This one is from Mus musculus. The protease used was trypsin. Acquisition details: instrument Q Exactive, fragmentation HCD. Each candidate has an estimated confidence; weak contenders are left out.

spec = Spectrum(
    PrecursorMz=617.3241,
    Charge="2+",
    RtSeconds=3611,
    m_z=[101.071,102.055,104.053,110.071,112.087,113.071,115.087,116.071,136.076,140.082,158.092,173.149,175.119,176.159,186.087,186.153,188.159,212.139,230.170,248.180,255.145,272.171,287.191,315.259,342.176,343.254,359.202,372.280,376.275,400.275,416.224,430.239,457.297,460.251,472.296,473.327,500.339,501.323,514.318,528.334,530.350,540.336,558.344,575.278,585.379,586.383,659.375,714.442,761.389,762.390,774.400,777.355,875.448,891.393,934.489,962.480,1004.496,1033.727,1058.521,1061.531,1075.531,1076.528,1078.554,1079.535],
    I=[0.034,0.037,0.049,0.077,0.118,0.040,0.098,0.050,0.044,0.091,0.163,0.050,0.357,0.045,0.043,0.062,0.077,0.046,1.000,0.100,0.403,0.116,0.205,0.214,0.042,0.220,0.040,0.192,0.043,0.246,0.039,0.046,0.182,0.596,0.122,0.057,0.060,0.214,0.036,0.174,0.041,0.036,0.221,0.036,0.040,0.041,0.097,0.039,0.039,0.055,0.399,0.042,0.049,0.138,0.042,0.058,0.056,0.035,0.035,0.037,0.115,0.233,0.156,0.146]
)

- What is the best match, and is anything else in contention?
  (tmt)-INAMDTSPR - secure

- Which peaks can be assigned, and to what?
  104.053: immonium M
112.087: immonium R-NH3
158.092: y(1)-NH3
175.119: y(1)
186.087: internal NA
230.170: tag ion
255.145: y(2)-NH3
272.171: y(2)
315.259: a(1)
342.176: y(3)-NH3
343.254: b(1)
359.202: y(3)
457.297: b(2)
460.251: y(4)
500.339: a(3)
528.334: b(3)
575.278: y(5)
659.375: b(4)
774.400: b(5)
777.355: y(7)
875.448: b(6)
891.393: y(8)
934.489: a(7)
962.480: b(7)

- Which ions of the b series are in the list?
  b1, b2, b3, b4, b5, b6 and b7.

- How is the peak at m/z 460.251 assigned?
  The peak at m/z 460.251 is y(4): the last 4 residues (TSPR), charge 1+.